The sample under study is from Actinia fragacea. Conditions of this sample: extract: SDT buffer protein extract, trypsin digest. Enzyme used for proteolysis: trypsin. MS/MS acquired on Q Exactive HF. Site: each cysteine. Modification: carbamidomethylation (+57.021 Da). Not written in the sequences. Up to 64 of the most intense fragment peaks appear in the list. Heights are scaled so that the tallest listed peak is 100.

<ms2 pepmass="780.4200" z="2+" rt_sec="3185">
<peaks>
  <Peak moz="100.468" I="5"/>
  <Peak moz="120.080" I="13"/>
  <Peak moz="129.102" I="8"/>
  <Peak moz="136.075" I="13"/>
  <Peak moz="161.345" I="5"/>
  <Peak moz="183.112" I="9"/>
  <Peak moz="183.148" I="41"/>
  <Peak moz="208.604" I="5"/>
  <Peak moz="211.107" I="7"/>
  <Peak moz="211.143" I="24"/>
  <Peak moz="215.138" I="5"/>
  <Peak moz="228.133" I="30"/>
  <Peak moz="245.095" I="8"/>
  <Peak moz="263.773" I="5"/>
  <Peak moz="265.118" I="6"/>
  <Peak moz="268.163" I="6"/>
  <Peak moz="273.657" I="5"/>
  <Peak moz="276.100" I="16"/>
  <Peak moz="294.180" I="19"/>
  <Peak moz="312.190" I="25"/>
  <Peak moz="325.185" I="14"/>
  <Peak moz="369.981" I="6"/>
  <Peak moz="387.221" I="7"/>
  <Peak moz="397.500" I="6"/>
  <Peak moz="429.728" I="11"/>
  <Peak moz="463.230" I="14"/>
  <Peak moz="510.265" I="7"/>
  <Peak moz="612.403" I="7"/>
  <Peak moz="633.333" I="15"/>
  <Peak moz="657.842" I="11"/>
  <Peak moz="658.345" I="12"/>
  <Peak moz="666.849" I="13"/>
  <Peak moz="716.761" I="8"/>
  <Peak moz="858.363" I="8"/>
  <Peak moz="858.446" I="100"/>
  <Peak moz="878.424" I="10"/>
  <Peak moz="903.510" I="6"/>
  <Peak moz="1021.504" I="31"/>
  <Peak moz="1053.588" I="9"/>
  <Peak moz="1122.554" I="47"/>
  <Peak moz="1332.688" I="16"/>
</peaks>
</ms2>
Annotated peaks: y(4) 463.23 | y(6) +GL 633.33 | y(8) +PQ 858.45 | y(8)(2+) 429.73 | y(9) +Y 1021.50 | y(10) +T 1122.55 | y(12) +PL 1332.69 | y(12)(2+) 666.85 | b(2) +LN 228.13 | b(3) +P 325.19 | y(1)-H2O 129.10 | y(12)-H2O(2+) 657.84 | b(2)-NH3 211.11 | int. PL-CO 183.15 | int. PL 211.14 | int. LT 215.14 | int. TY 265.12 | int. PLT-H2O 294.18 | int. PLT 312.19 | int. PQGLN 510.27 | Imm-Y 136.08 | y(12)-H2O(2+) iso1 658.35
Possible sequences:
1) LNPLTYPQGLNMAK (prob. 0.99)
Error: +4.9 ppm
Matched intensity: 76%
Cleavages seen: 7 of 13
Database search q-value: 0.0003
Neutral mass: 1558.825 Da
Order not fixed by the main ion series: L1-N2, P7-Q8, G9-L10, N11-K14